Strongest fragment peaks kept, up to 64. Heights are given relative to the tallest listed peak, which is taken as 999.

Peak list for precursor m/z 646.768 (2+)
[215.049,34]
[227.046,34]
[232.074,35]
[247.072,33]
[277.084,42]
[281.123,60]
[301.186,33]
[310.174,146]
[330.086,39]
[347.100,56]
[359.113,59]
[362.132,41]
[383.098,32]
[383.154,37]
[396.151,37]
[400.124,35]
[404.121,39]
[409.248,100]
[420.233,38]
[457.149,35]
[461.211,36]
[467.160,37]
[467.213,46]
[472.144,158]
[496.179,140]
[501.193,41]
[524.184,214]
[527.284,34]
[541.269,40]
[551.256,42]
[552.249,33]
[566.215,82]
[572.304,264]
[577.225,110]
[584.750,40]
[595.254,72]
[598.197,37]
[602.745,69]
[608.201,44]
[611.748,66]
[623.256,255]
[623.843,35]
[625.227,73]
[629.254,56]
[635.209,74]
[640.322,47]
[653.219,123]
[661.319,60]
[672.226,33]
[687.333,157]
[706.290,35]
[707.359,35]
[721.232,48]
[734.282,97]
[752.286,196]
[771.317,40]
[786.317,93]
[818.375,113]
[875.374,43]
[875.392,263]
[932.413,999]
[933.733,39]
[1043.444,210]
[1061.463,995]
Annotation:
| m/z | ion |
|---|---|
| 932.413 | y8 |
| 1061.463 | y9 |
| 572.304 | y4 |
| 875.392 | y7 |
| 1043.444 | y9-H2O |
| 687.333 | y5 |
| 310.174 | y2 |
| 818.375 | y6 |
| 409.248 | y3 |
| 602.745 | y10-NH3++ |
| 347.100 | int C[Carbamidomethyl]EG |
| 721.232 | b7 |
| 404.121 | int C[Carbamidomethyl]EGG |
| 467.160 | int GMDY |
| 232.074 | b2 |
| 457.149 | b5-H2O |
| 400.124 | b4-H2O |
| 247.072 | int MD |
Interpretation: AC[Carbamidomethyl]EGGMDYVYK, 0.99
Formula: C55H81N13O19S2 | Matched intensity: 54% | Residues whose order the peaks leave open: A1-C2, Y10-K11

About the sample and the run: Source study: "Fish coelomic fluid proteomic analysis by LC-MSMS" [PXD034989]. The proteins were cleaved with trypsin. What were the spectra measured on? timsTOF Pro.